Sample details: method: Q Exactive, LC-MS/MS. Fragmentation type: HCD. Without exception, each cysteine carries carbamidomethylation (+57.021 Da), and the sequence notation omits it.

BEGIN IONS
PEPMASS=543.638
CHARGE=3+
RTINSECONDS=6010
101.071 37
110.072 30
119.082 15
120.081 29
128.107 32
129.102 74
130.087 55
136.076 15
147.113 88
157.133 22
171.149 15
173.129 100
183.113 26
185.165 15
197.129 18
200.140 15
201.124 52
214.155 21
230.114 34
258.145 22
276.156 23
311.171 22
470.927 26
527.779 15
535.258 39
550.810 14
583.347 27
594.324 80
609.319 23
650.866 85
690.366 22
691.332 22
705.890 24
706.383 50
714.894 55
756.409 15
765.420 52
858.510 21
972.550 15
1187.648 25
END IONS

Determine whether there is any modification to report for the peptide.
Negative.

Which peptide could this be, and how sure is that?
- VTQLSQEAQRIVEK (very strong)

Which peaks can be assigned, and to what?
101.071 = immonium Q, 129.102 = y1-H2O, 130.087 = y1-NH3, 147.113 = y1, 173.129 = a2, 183.113 = b2-H2O, 201.124 = b2, 230.114 = int(TQ), 258.145 = y2-H2O, 276.156 = y2, 311.171 = b3-H2O, 550.810 = y9²⁺, 594.324 = y10²⁺, 650.866 = y11²⁺, 705.890 = y12-H2O²⁺, 706.383 = y12-NH3²⁺, 714.894 = y12²⁺, 756.409 = y13-H2O²⁺, 765.420 = y13²⁺, 972.550 = y8, 1187.648 = y10

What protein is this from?
Trifunctional enzyme subunit alpha, mitochondrial (HADHA, P40939), residues 116 to 129.

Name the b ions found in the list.
b2.

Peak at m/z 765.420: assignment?
m/z 765.420 is due to y13²⁺, that is, the last 13 residues (TQLSQEAQRIVEK), charge 2+.

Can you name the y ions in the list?
y1, y2, y8, y9, y10, y11, y12 and y13.